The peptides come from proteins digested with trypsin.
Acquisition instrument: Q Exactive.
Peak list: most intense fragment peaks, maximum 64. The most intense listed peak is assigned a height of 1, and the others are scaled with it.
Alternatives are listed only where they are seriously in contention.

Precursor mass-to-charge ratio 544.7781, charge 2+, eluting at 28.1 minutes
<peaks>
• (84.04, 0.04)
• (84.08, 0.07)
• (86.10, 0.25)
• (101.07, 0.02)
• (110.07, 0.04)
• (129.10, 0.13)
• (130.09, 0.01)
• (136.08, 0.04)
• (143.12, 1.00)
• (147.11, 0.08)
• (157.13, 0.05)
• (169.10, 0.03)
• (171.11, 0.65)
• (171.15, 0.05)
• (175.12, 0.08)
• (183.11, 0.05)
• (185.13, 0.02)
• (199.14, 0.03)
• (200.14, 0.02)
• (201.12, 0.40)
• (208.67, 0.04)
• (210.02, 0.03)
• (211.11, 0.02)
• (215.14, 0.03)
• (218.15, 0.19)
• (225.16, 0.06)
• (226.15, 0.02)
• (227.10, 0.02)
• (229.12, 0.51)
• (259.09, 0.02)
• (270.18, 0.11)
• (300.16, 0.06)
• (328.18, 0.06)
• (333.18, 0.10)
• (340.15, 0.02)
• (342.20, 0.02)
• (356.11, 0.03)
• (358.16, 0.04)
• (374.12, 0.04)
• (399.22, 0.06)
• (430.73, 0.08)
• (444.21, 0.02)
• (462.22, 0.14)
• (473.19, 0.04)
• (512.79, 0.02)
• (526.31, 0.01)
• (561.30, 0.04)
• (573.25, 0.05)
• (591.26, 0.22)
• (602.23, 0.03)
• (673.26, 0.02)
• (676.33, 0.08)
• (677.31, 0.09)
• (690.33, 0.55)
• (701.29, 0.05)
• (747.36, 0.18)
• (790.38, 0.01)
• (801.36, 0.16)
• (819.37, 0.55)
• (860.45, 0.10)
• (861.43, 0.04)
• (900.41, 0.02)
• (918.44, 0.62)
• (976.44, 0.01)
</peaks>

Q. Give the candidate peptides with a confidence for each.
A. AVVEVEEDAK - near certain

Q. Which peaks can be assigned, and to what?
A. 143.12 is a2+, 171.11 is b2+, 918.44 is y8+, 690.33 is y6+, 819.37 is y7+, 229.12 is internal VE, 201.12 is y2-NH3+, 591.26 is y5+, 218.15 is y2+, 801.36 is y7-H2O+, 462.22 is y4+, 129.10 is y1-H2O+, 270.18 is b3+, 333.18 is y3+, 147.11 is y1+, 84.08 is imm K-NH3, 328.18 is internal VVE, 399.22 is b4+, 171.15 is internal VV-CO, 573.25 is y5-H2O+, 473.19 is internal VEED, 374.12 is internal EED, 358.16 is internal EVE, 84.04 is imm E-H2O, 356.11 is internal EED-H2O, 199.14 is internal VV, 211.11 is internal VE-H2O, 200.14 is y2-H2O+, 444.21 is y4-H2O+, 340.15 is internal EVE-H2O, 259.09 is internal EE, 130.09 is y1-NH3+